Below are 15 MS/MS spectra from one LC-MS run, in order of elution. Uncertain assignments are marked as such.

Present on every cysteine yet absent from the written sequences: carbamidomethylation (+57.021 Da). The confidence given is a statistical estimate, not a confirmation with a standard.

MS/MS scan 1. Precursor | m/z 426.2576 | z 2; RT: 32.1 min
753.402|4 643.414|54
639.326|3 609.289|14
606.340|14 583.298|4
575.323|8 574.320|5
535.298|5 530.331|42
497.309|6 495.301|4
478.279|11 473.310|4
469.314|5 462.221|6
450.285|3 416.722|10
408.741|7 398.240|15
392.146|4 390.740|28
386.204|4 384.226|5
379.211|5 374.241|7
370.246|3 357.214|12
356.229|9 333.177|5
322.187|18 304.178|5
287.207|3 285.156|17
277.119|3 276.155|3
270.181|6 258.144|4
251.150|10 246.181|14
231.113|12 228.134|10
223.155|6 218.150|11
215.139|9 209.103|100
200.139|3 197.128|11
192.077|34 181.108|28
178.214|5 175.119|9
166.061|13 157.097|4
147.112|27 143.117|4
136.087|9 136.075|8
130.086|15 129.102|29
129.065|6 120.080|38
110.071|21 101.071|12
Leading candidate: GIAHGAVVK
Confidence: 90%
Intensity explained: 16%; From protein: Zinc finger protein 644 (ZNF644, Q9H582); Taxon: Homo sapiens; Order not shown by the fragments: G1-H4, G5-V7
Peak labels: y1 at 147.112, y2 at 246.181, y5 at 473.310, b4 at 379.211, b7 at 606.340, y1-H2O at 129.102, y1-NH3 at 130.086, a2 at 143.117, Imm-H at 110.071

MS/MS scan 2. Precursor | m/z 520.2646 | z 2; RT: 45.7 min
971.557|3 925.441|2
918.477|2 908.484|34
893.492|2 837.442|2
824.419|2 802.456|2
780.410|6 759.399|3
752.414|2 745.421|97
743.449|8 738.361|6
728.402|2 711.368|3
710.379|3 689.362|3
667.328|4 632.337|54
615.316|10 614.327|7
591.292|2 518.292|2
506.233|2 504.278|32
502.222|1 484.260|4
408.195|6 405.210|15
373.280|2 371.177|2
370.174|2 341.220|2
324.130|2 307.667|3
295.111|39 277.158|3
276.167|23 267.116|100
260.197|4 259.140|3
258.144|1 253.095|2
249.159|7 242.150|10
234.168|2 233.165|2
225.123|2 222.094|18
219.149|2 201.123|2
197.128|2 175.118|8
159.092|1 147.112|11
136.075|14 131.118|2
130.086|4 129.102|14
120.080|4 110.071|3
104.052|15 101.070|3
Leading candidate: MYLQVETR
Confidence: 99%
Intensity explained: 75%; From protein: Cytochrome b-245 chaperone 1 (CYBC1, Q9BQA9); Taxon: Homo sapiens; Order not shown by the fragments: none
Peak labels: y1 at 175.118, y2 at 276.167, y3 at 405.210, y4 at 504.278, y5 at 632.337, y6 at 745.421, y7 at 908.484, b2 at 295.111, b3 at 408.195, y2-NH3 at 259.140, y5-H2O at 614.327, y5-NH3 at 615.316, y5-H2O^2 at 307.667, a2 at 267.116, int. LQ at 242.150, int. LQV at 341.220, Imm-Q at 101.070, Imm-M at 104.052, Imm-Y at 136.075

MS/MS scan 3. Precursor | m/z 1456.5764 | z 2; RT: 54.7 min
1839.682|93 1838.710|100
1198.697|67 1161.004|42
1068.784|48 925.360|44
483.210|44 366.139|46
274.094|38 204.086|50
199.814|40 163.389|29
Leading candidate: SCACNPLGTIPGGNPCDSETGHCYCK
Confidence: 60%
Peak labels: y7 at 925.360, y16 at 1838.710

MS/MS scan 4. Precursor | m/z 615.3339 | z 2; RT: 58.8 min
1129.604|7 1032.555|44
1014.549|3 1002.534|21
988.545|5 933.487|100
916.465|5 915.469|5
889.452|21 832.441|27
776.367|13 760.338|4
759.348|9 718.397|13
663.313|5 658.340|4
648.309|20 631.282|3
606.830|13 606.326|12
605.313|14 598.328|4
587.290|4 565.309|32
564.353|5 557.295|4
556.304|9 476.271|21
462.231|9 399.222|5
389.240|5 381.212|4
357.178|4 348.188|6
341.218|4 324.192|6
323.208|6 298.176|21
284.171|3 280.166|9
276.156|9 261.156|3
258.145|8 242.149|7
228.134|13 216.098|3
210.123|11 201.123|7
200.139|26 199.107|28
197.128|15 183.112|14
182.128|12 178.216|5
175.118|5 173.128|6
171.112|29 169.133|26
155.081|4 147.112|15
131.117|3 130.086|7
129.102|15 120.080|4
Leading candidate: QVILQWNSNK
Confidence: 99%
Intensity explained: 30%; From protein: Integrin beta-8 (ITGB8, P26012); Taxon: Homo sapiens; Order not shown by the fragments: Q1-V2
Peak labels: y1 at 147.112, y2 at 261.156, y3 at 348.188, y4 at 462.231, y5 at 648.309, y6 at 776.367, y7 at 889.452, y8 at 1002.534, b2 at 228.134, b3 at 341.218, y1-H2O at 129.102, y1-NH3 at 130.086, y5-NH3 at 631.282, y6-NH3 at 759.348, b2-H2O at 210.123, b3-H2O at 323.208, b3-NH3 at 324.192, b5-H2O at 564.353, a2 at 200.139, p-H2O^2 at 606.326, p-H2O^2 iso1 at 606.830

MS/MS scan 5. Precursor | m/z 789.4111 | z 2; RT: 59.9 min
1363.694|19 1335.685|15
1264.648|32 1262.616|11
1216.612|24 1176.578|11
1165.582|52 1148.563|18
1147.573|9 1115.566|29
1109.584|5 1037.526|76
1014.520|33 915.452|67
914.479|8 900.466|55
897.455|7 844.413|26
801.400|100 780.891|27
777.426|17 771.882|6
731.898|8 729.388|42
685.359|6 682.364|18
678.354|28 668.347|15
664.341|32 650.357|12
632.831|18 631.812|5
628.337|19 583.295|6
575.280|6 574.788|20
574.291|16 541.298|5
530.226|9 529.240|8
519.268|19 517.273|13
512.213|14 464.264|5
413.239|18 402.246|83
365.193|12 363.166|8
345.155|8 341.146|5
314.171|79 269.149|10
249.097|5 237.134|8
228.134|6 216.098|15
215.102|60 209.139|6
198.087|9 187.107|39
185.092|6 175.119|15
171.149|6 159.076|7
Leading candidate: DVVVQHVHFDGLGR
Confidence: 99%
Intensity explained: 68%; From protein: Sorting and assembly machinery component 50 homolog (SAMM50, Q9Y512); Taxon: Homo sapiens; Order not shown by the fragments: G11-G13
Peak labels: y1 at 175.119, y4 at 402.246, y5 at 517.273, y6 at 664.341, y7 at 801.400, y8 at 900.466, y9 at 1037.526, y9^2 at 519.268, y10 at 1165.582, y10^2 at 583.295, y11 at 1264.648, y11^2 at 632.831, y12^2 at 682.364, y13^2 at 731.898, b2 at 215.102, b3 at 314.171, b4 at 413.239, b5 at 541.298, b6 at 678.354, b7 at 777.426, b8 at 914.479, b10 at 1176.578, y10-H2O at 1147.573, y10-NH3 at 1148.563, y10-H2O^2 at 574.291, y10-NH3^2 at 574.788, b8-NH3 at 897.455, a2 at 187.107, a6 at 650.357, p-NH3^2 at 780.891, int. HV-CO at 209.139, int. VQ at 228.134, int. HV at 237.134, int. VQH at 365.193, int. VVQH at 464.264
Probably mixed in: QSFTTVADTPENLR (2+, m/z 789.89): b2 at 216.098, b3 at 363.166, y5 at 628.337, y6 at 729.388, y7 at 844.413, y8 at 915.452, y9 at 1014.520, y10 at 1115.566, y11 at 1216.612

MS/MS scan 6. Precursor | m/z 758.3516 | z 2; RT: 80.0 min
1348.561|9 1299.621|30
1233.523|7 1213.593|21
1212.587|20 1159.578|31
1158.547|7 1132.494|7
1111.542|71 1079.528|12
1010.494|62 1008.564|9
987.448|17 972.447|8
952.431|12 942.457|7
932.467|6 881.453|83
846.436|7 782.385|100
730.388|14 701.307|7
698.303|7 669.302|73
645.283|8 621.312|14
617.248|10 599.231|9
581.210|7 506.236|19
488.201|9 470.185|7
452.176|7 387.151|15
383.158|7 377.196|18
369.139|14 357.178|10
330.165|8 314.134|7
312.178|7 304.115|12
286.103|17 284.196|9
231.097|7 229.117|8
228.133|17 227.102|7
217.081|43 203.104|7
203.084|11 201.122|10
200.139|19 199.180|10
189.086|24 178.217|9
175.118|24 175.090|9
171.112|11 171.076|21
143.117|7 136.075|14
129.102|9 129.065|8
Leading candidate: TDSTTEVIYEAMR
Confidence: 99%
Intensity explained: 64%; From protein: DCC-interacting protein 13-beta (APPL2, Q8NEU8); Taxon: Homo sapiens; Order not shown by the fragments: T1-D2, A11-M12
Peak labels: y1 at 175.118, y3 at 377.196, y4 at 506.236, y5 at 669.302, y6 at 782.385, y7 at 881.453, y8 at 1010.494, y9 at 1111.542, y10 at 1212.587, y11 at 1299.621, b2 at 217.081, b3 at 304.115, b3-H2O at 286.103, b4-H2O at 387.151, b5-H2O at 488.201, a2 at 189.086, int. AM-CO at 175.090, int. EV-CO at 201.122, int. AM at 203.084, int. TT at 203.104, int. EV at 229.117, int. TE at 231.097, int. TEV at 330.165, Imm-Y at 136.075, y10 iso1 at 1213.593

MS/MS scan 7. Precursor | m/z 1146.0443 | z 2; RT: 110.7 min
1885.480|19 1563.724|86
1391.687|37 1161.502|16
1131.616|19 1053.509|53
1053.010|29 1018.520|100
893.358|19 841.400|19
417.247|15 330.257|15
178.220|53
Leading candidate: ADGTGPTKGDMEIPFEEVLER
Confidence: 90%
Intensity explained: 71%; From protein: Wolframin (WFS1, O76024); Taxon: Homo sapiens; Order not shown by the fragments: A1-D2, G3-K8, G9-D10, M11-E12, P14-V18, L19-R21
Peak labels: y3 at 417.247, y8 at 1018.520, y9 at 1131.616, y11 at 1391.687, y13 at 1563.724, y19^2 at 1053.010, y19^2 iso1 at 1053.509

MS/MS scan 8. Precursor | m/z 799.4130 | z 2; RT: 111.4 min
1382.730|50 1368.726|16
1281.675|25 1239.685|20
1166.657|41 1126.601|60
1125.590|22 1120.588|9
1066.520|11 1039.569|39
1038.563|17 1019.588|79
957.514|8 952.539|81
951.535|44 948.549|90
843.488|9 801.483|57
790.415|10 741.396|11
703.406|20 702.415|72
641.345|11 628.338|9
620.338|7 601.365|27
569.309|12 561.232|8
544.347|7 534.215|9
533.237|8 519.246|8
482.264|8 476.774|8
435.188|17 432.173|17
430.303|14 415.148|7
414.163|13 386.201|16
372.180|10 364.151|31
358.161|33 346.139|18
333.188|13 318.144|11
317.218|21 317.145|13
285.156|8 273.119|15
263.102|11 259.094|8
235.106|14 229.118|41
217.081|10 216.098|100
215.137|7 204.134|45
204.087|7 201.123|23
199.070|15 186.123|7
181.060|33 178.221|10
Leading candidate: SQTDFAFVTGNLIGK
Confidence: 99%
Intensity explained: 59%; From protein: Platelet-activating factor acetylhydrolase 2, cytoplasmic (PAFAH2, Q99487); Taxon: Homo sapiens; Order not shown by the fragments: S1-Q2, G14-K15
Peak labels: y2 at 204.134, y3 at 317.218, y4 at 430.303, y5 at 544.347, y6 at 601.365, y7 at 702.415, y8 at 801.483, y9 at 948.549, y10 at 1019.588, y11 at 1166.657, y12 at 1281.675, y12^2 at 641.345, y13 at 1382.730, b2 at 216.098, b3 at 317.145, b4 at 432.173, y2-H2O at 186.123, b2-NH3 at 199.070, b4-H2O at 414.163, b4-NH3 at 415.148, b5-H2O at 561.232, p-H2O^2 at 790.415, int. VT at 201.123, int. TD at 217.081, int. DF-CO at 235.106, int. DF at 263.102, int. TGN at 273.119, int. GNL at 285.156, int. TDF-H2O at 346.139, int. TDF at 364.151, int. TGNL at 386.201, int. TDFA at 435.188

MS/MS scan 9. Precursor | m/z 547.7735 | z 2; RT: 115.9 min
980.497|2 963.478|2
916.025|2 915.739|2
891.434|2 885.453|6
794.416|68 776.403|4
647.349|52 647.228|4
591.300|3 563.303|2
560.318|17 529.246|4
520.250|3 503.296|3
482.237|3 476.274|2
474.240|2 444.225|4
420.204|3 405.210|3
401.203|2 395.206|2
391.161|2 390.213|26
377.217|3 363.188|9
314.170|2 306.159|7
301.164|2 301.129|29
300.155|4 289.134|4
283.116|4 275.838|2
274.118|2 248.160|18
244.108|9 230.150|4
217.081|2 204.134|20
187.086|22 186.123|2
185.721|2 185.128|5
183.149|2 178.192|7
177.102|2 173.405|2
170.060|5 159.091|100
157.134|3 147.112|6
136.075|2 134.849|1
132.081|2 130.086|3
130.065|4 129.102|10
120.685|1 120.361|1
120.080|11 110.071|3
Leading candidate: GGWFSGLWGK
Confidence: 99%
Intensity explained: 69%; From protein: Intermembrane lipid transfer protein VPS13C (VPS13C, Q709C8); Taxon: Homo sapiens; Order not shown by the fragments: none
Peak labels: y1 at 147.112, y2 at 204.134, y3 at 390.213, y4 at 503.296, y5 at 560.318, y6 at 647.349, y7 at 794.416, y8 at 980.497, b3 at 301.129, y1-H2O at 129.102, y1-NH3 at 130.086, y2-H2O at 186.123, y7-H2O at 776.403, y8-NH3 at 963.478, y8-NH3^2 at 482.237, b3-H2O at 283.116, int. GW at 244.108, int. FSGL at 405.210, int. SGLW at 444.225, Imm-F at 120.080, Imm-W at 159.091

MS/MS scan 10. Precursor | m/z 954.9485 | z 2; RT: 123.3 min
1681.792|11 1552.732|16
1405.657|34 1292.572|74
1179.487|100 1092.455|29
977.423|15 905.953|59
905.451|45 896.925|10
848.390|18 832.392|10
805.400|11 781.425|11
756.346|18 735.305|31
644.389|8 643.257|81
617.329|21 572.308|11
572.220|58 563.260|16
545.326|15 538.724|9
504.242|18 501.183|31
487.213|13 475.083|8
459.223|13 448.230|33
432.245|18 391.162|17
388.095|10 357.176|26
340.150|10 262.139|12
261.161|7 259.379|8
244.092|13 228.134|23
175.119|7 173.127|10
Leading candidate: LNEFLLSDEIGDDSWR
Confidence: 99%
Intensity explained: 53%; From protein: ATP-binding cassette sub-family C member 9 (ABCC9, O60706); Taxon: Homo sapiens; Order not shown by the fragments: L1-N2, G11-D12, S14-W15
Peak labels: y1 at 175.119, y3 at 448.230, y4 at 563.260, y6 at 735.305, y7 at 848.390, y8 at 977.423, y9 at 1092.455, y10 at 1179.487, y11 at 1292.572, y12 at 1405.657, y13 at 1552.732, b2 at 228.134, b3 at 357.176, b4 at 504.242, b5 at 617.329, b3-NH3 at 340.150, b4-NH3 at 487.213, int. NE at 244.092, int. FL at 261.161, int. NEF at 391.162

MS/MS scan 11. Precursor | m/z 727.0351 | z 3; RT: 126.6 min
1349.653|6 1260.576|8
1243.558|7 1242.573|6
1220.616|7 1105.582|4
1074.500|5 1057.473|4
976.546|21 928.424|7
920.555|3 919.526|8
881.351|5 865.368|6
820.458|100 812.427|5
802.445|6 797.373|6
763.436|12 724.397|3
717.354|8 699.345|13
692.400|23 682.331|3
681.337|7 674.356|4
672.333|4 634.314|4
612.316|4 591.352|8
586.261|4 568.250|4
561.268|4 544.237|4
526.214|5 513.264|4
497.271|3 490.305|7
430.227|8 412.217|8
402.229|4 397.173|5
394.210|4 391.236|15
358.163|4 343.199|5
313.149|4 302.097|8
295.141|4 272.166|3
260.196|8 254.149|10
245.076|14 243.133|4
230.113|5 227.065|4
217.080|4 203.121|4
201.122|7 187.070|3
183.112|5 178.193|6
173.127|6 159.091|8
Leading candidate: LSAASTWLEDEGVGATTVMLK
Confidence: 99%
Intensity explained: 75%; From protein: Hypoxia up-regulated protein 1 (HYOU1, Q9Y4L1); Taxon: Homo sapiens; Order not shown by the fragments: L1-S2, T6-W7, L20-K21
Peak labels: y2 at 260.196, y3 at 391.236, y4 at 490.305, y5 at 591.352, y6 at 692.400, y7 at 763.436, y8 at 820.458, y9 at 919.526, y10 at 976.546, y11 at 1105.582, y12 at 1220.616, y13 at 1349.653, b2 at 201.122, b4 at 343.199, b5 at 430.227, b7 at 717.354, b10 at 1074.500, b12 at 1260.576, y8-H2O at 802.445, b2-H2O at 183.112, b3-H2O at 254.149, b5-H2O at 412.217, b6-H2O at 513.264, b7-H2O at 699.345, b8-H2O at 812.427, a2 at 173.127, int. EG at 187.070, int. ED-CO at 217.080, int. ED-H2O at 227.065, int. SAA at 230.113, int. LE at 243.133, int. ED at 245.076, int. DEG at 302.097, int. LED at 358.163, int. WLED at 544.237, Imm-W at 159.091

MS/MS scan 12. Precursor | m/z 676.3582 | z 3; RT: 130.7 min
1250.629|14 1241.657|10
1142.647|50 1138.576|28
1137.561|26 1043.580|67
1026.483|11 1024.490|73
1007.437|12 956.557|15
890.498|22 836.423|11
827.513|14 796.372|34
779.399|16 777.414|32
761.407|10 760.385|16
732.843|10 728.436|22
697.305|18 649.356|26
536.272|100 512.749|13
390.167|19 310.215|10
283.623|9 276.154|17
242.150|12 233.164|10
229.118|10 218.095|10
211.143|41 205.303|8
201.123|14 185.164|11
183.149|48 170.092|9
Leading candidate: NMGAHSVVLDLLQIPYEK
Confidence: 90%
Intensity explained: 60%; From protein: Inositol 1,4,5-trisphosphate-gated calcium channel ITPR2 (ITPR2, Q14571); Taxon: Homo sapiens; Order not shown by the fragments: N1-V7, L9-D10, P15-Y16, E17-K18
Peak labels: y2 at 276.154, y4 at 536.272, y5 at 649.356, y6 at 777.414, y7 at 890.498, b7 at 697.305, b8 at 796.372, b10 at 1024.490, b10^2 at 512.749, b11 at 1137.561, y6-NH3 at 760.385, a2 at 218.095, int. IP-CO at 183.149, int. LD-CO at 201.123, int. IP at 211.143, int. LD at 229.118, int. LQ at 242.150, int. PYE at 390.167

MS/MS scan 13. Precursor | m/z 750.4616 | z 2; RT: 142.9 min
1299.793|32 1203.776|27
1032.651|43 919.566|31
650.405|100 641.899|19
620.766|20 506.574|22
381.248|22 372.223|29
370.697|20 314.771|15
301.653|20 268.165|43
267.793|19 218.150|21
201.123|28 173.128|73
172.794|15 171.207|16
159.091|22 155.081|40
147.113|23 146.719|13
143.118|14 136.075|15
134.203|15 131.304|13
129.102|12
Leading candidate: TVPGLLQTVFLIAK
Confidence: 90%
Intensity explained: 62%; From protein: Tetratricopeptide repeat protein 21B (TTC21B, Q7Z4L5); Taxon: Homo sapiens; Order not shown by the fragments: T1-V2, P3-L5, Q7-I12
Peak labels: y1 at 147.113, y2 at 218.150, y8 at 919.566, y9 at 1032.651, y12 at 1299.793, y12^2 at 650.405, b2 at 201.123, y1-H2O at 129.102, y12-NH3^2 at 641.899, a2 at 173.128, int. PG at 155.081, int. PGL at 268.165, int. PGLL at 381.248

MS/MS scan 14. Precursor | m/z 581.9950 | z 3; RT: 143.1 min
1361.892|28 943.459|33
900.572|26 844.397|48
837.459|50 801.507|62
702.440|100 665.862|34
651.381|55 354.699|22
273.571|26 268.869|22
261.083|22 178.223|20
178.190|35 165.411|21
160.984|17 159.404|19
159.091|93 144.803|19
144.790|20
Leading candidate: MKNPMLEVVSLLLEK
Confidence: 60%
Peak labels: y6 at 702.440, y7 at 801.507, y8 at 900.572, b7 at 844.397, b8 at 943.459

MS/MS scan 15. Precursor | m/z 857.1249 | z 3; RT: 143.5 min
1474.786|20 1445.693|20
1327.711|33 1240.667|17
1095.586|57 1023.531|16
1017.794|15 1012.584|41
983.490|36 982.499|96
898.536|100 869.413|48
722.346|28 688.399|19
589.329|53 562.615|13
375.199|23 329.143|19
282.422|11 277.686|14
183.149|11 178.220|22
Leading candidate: ESHPATVFILFSDLNPLVTLGGNK
Confidence: 90%
Intensity explained: 73%; From protein: NAD-capped RNA hydrolase NUDT12 (NUDT12, Q9BQG2); Taxon: Homo sapiens; Order not shown by the fragments: E1-V7, S12-L14, P16-L17, T19-L20, G21-K24
Peak labels: y4 at 375.199, y6 at 589.329, y7 at 688.399, y9 at 898.536, y10 at 1012.584, y13 at 1327.711, y14 at 1474.786, b7 at 722.346, b8 at 869.413, b9 at 982.499, b10 at 1095.586

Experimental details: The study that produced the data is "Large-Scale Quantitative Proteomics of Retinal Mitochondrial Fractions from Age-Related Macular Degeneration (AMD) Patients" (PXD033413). Sample origin: Homo sapiens. Recorded for this sample: material: retinal pigment epithelium, organelle-enriched fraction; clinical group: no AMD (Minnesota Grading System stage 1). Protein cleavage by trypsin. Instrument | Orbitrap Fusion Lumos.